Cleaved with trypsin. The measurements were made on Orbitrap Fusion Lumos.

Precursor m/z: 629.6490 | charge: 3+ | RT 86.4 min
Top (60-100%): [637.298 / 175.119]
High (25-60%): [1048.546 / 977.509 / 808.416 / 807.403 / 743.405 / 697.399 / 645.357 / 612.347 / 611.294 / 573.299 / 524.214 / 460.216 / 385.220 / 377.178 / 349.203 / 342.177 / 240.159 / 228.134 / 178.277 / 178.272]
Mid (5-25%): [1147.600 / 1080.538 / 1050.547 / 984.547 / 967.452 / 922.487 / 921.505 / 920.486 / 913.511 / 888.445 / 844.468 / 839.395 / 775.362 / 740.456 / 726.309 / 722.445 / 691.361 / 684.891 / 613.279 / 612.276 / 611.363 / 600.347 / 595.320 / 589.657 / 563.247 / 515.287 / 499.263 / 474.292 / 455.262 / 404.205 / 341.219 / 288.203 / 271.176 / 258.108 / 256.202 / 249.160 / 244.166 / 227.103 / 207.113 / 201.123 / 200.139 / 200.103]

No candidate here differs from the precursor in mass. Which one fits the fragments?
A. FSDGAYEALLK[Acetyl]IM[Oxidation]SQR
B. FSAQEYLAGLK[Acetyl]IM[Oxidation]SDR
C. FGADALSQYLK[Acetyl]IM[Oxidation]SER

FSAQEYLAGLK[Acetyl]IM[Oxidation]SDR, option B. b and y ions matched in the spectrum: 1 for A, 14 for B and 1 for C.

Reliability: good, 90%
Matched peaks: [(637.298, "y5"), (175.119, "y1"), (807.403, "y6"), (524.214, "y4"), (977.509, "y8"), (743.405, "y6-CH4SO"), (573.299, "y5-CH4SO"), (1048.546, "y9"), (460.216, "y4-CH4SO"), (377.178, "y3"), (913.511, "y8-CH4SO"), (967.452, "b9"), (726.309, "b6"), (207.113, "a2"), (920.486, "y7"), (341.219, "internal-GLK[Acetyl]"), (563.247, "b5"), (839.395, "b7"), (404.205, "y6²⁺"), (984.547, "y9-CH4SO"), (1080.538, "b10")]